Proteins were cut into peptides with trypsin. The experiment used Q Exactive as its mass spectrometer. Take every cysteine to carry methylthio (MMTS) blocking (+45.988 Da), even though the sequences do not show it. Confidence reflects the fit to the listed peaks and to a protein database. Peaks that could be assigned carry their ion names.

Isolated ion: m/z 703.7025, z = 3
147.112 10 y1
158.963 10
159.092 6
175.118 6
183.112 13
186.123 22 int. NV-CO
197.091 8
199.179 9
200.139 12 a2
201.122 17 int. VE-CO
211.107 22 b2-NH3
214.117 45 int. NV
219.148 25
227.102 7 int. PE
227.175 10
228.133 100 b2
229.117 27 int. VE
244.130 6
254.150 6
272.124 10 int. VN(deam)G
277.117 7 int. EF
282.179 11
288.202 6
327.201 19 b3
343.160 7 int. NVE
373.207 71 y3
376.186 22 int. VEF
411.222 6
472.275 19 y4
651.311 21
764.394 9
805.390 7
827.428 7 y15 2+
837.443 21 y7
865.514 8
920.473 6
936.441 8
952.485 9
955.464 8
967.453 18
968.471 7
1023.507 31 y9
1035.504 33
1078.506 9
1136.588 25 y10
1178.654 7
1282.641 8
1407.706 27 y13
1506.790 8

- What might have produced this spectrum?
  1. INVEFVN(deam)GVIADHIDVPEK (95%)